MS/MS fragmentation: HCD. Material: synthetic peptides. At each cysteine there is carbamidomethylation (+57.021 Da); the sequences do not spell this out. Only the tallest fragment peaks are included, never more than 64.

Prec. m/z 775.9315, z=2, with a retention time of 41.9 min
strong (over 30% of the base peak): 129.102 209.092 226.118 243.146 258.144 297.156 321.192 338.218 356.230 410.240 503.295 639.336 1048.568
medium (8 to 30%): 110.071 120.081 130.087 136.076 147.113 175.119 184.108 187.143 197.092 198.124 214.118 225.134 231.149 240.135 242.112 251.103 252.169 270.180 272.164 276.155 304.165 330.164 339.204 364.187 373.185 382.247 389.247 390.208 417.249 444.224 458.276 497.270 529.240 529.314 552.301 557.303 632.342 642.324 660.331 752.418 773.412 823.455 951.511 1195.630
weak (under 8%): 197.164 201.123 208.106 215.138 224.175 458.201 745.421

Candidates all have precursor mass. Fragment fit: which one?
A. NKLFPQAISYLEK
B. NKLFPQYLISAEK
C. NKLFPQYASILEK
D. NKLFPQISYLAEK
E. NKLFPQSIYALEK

Choose A, NKLFPQAISYLEK.

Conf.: confident
What each peak is: 147.113: y1, 276.155: y2, 552.301: y4, 639.336: y5, 752.418: y6, 823.455: y7, 951.511: y8, 1048.568: y9, 1195.630: y10, 243.146: b2, 356.230: b3, 503.295: b4, 129.102: y1-H2O, 130.087: y1-NH3, 258.144: y2-H2O, 225.134: b2-H2O, 226.118: b2-NH3, 338.218: b3-H2O, 339.204: b3-NH3, 201.123: internal IS, 251.103: internal SY, 297.156: internal PQA, 364.187: internal ISY, 373.185: internal FPQ, 410.240: internal PQAI, 444.224: internal FPQA, 497.270: internal PQAIS, 660.331: internal PQAISY, 120.081: imm(F), 136.076: imm(Y)